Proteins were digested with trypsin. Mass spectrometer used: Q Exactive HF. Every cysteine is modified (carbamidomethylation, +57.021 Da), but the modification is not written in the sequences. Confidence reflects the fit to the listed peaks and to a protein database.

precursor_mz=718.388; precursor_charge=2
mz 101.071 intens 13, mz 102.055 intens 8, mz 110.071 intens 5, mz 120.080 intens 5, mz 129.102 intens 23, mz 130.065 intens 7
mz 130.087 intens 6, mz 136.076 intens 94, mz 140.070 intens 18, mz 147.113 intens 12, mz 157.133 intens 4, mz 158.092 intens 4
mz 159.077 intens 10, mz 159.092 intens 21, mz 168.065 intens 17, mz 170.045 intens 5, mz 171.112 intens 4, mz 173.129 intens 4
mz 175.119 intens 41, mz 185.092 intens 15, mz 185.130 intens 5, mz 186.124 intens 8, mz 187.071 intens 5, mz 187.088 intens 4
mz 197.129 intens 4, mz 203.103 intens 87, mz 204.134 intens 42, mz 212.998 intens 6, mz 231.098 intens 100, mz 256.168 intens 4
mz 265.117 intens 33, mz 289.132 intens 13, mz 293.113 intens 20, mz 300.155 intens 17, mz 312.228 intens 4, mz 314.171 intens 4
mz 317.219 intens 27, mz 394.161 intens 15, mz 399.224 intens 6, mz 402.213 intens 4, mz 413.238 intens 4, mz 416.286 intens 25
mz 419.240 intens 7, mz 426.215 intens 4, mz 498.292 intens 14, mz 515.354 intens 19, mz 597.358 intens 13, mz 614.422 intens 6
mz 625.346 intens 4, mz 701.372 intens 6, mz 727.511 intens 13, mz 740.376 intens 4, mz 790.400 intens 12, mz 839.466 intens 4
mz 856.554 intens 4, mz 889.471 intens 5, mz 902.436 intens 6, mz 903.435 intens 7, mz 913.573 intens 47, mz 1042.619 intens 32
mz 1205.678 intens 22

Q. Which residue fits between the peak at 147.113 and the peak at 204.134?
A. The gap is 57.021, which matches glycine (G), residue mass 57.021.

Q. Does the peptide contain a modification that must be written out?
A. No, none to report.

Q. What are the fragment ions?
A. 147.113 is y1 | 204.134 is y2 | 317.219 is y3 | 416.286 is y4 | 515.354 is y5 | 614.422 is y6 | 727.511 is y7 | 856.554 is y8 | 913.573 is y9 | 1042.619 is y10 | 1205.678 is y11 | 231.098 is b2 | 394.161 is b3 | 129.102 is y1-18 | 130.087 is y1-17 | 186.124 is y2-18 | 203.103 is a2 | 159.077 is int. EG-28 | 171.112 is int. IG | 187.071 is int. EG | 265.117 is int. EY-28 | 293.113 is int. EY | 300.155 is int. GEL | 312.228 is int. LVV | 399.224 is int. GELV | 102.055 is imm(E) | 136.076 is imm(Y)

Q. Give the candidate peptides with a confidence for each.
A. TEYEGELVVVIGK
Posterior probability: 99%